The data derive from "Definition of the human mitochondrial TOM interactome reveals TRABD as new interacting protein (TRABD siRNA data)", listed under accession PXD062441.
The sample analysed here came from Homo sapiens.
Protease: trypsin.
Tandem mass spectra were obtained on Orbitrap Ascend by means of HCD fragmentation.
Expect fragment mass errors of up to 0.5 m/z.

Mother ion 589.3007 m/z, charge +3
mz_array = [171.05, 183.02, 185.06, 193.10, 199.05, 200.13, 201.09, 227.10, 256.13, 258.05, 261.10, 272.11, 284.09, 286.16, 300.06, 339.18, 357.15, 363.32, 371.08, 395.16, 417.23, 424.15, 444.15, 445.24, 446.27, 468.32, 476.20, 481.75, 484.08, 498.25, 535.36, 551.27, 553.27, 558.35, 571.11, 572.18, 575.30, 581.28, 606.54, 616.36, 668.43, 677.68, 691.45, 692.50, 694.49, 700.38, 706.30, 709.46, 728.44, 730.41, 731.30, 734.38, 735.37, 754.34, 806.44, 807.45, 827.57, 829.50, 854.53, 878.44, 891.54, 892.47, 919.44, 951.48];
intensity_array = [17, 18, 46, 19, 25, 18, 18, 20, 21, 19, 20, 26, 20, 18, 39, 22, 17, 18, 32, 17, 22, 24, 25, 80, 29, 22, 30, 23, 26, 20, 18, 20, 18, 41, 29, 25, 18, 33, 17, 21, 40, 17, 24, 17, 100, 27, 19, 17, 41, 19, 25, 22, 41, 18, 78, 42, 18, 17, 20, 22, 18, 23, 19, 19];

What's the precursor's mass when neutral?
Using (m/z − 1.00728) × 3, the mass is 1764.880 Da.

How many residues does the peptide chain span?
Its length is 15 residues.

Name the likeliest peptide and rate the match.
LALTTAEFLAYQC[+57.0215]EK[+8.0142]
Conf.: 99%

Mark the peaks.
* 185.06 = b2
* 284.09 = y2
* 424.15 = b8 2+
* 444.15 = y3
* 553.27 = b6-H2O
* 572.18 = y4
* 700.38 = b7
* 735.37 = y5
* 806.44 = b14 2+ or y6
* 919.44 = y7

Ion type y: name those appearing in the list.
y2, y3, y4, y5 and y7.